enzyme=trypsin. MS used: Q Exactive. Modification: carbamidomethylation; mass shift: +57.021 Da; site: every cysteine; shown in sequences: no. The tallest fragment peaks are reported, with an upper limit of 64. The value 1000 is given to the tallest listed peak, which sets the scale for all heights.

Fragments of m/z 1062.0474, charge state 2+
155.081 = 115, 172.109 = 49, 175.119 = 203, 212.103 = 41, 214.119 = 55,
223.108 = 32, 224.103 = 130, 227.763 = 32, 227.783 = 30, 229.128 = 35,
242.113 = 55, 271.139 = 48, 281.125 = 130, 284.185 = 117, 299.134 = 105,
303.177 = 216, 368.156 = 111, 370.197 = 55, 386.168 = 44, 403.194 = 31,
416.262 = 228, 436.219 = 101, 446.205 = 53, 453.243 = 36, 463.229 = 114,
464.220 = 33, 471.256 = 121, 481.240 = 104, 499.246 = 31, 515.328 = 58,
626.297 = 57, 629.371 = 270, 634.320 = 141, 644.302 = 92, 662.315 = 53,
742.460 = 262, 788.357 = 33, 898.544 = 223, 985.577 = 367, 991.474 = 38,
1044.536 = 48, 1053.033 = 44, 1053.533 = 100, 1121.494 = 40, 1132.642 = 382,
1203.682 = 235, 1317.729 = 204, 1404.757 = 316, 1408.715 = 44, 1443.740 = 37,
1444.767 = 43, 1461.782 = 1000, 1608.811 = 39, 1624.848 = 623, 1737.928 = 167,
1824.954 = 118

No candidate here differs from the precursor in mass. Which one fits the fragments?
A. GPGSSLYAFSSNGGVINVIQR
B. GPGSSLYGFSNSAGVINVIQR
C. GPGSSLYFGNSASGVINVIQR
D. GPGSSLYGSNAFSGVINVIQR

Answer: D, GPGSSLYGSNAFSGVINVIQR.

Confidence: 99%
Marked peaks:
175.119,y1
303.177,y2
416.262,y3
515.328,y4
629.371,y5
742.460,y6
898.544,y8
985.577,y9
1132.642,y10
1203.682,y11
1317.729,y12
1404.757,y13
1461.782,y14
1624.848,y15
1737.928,y16
1824.954,y17
155.081,b2
212.103,b3
299.134,b4
386.168,b5
499.246,b6
662.315,b7
1444.767,y14-NH3
281.125,b4-H2O
368.156,b5-H2O
481.240,b6-H2O
644.302,b7-H2O
788.357,b9-H2O
1121.494,b12-NH3
271.139,a4
471.256,a6
634.320,a7
1053.033,prec-H2O++
1053.533,prec-NH3++
214.119,int(NV)
224.103,int(PGS-H2O)
242.113,int(PGS)